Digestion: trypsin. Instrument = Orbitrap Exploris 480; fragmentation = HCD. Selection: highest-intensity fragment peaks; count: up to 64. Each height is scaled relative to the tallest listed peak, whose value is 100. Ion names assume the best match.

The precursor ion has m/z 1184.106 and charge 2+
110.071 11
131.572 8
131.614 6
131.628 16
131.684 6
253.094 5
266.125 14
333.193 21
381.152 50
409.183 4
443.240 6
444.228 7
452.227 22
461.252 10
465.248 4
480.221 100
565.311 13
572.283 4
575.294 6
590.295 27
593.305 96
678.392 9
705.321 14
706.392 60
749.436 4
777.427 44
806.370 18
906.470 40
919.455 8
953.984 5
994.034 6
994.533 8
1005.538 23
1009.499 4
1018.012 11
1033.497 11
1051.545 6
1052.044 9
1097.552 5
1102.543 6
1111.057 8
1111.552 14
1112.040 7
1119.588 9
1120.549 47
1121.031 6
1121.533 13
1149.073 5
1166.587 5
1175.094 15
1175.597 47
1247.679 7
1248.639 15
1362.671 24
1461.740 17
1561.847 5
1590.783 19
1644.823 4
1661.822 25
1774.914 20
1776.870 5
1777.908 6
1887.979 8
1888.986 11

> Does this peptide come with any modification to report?
Modifications to report: none.

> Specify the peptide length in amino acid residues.
Number of residues: 21.

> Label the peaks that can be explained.
y2 +WK 333.193
y3 +Q 461.252
y4 +E 590.295
y5 +D 705.321
y6 +T 806.370
y7 +L 919.455
y8 +N 1033.497
y10 +KS 1248.639
y11 +N 1362.671
y12 +V 1461.740
y13 +E 1590.783
y14 +A 1661.822
y15 +L 1774.914
y16 +I 1887.979
y17++ +V 994.034
y18++ +D 1051.545
b3 +AGH 266.125
b4 +D 381.152
b5 +V 480.221
b6 +I 593.305
b7 +L 706.392
b8 +A 777.427
b9 +E 906.470
b10 +V 1005.538
b11 +N 1119.588
b12 +K 1247.679
b15 +SNL 1561.847
b17 +TD 1777.908
b18++ +E 953.984
b19++ +Q 1018.012
b20++ +W 1111.057
y3-H2O 443.240
y3-NH3 444.228
y4-H2O 572.283
y19-NH3++ 1111.552
b6-H2O 575.294
b19-NH3++ 1009.499
a5 452.227
a6 565.311
a7 678.392
a8 749.436
precursor-H2O++ 1175.094
precursor-NH3++ 1175.597
int HD 253.094
int GHDV 409.183
int HDVI 465.248
imm(H) 110.071
y17++ isotope 994.533
y18++ isotope 1052.044
y16 isotope 1888.986

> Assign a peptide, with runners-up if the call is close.
AGHDVILAEVNKSNLTDEQWK (confidence 0.99)

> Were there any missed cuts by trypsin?
1, C-terminal to K12.